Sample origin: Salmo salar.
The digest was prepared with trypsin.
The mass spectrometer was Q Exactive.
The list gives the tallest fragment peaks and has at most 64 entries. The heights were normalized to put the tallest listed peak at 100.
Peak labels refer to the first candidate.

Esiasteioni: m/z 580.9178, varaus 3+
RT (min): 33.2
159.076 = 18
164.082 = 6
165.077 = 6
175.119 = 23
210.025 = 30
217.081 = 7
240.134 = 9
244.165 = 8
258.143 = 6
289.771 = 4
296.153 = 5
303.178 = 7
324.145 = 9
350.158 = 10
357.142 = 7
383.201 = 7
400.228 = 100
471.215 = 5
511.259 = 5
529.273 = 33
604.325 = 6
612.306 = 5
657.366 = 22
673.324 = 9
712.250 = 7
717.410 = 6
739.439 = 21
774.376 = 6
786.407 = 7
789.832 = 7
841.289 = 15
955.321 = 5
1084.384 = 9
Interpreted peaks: y1 +R = 175.119 | y3 +GA = 303.178 | y4 +P = 400.228 | y5 +E = 529.273 | y6 +K = 657.366 | y7 +E = 786.407 | b1 +[Delta:H(2)C(2)]-H = 164.082 | b2 +W = 350.158 | b5 +SC[Carbamidomethyl]D = 712.250 | b6 +E = 841.289 | b7 +N = 955.321 | b8 +E = 1084.384 | y4-NH3 = 383.201 | y5-H2O = 511.259 | int. EK-H2O = 240.134 | int. EK = 258.143
Possible identities:
  [Delta:H(2)C(2)]-HWSC[Carbamidomethyl]DENEKEPGAR (0.85)
Calculated monoisotopic mass: 1739.7322 Da; Precursor error: -0.4 ppm; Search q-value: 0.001; Observed mass: 1739.732 Da; Order not fixed by the main ion series: S3-D5, G12-A13